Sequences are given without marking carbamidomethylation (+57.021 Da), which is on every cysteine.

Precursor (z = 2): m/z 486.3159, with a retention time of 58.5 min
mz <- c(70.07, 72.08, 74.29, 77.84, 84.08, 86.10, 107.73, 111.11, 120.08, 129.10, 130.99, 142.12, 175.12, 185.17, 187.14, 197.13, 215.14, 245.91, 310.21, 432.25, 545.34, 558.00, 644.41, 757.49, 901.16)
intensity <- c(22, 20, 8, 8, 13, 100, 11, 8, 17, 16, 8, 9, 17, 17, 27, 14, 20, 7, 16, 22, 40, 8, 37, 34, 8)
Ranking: {"LTLVLSGIR": "99%"}
Formula: C44H82N12O12
Precursor error: -0.3 ppm
Matched intensity: 68%
Cleavages seen: 5 of 8
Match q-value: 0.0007
From protein: Probable endonuclease LCL3 (ASPBRDRAFT_124683, A0A1L9ULF2)
Residues: 511-519
Precursor neutral mass: 970.617 Da
Order taken from the database: L1-T2, S6-I8
Explained peaks:
m/z 175.12: y1+
m/z 432.25: y4+
m/z 545.34: y5+
m/z 644.41: y6+
m/z 757.49: y7+
m/z 215.14: b2+
m/z 197.13: b2-H2O+
m/z 310.21: b3-H2O+
m/z 187.14: a2+
m/z 72.08: V immonium
m/z 86.10: L/I immonium

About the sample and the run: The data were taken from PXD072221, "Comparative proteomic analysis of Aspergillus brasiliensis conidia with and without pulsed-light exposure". Source organism: Aspergillus brasiliensis CBS 101740. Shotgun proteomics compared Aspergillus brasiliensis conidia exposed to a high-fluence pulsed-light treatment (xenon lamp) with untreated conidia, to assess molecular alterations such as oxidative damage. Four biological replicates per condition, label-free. Recorded for this sample: strain: CBS 101740; material: conidia; treatment: untreated control; dose: 0 J/cm2. Protease: trypsin. Measured on Q Exactive HF.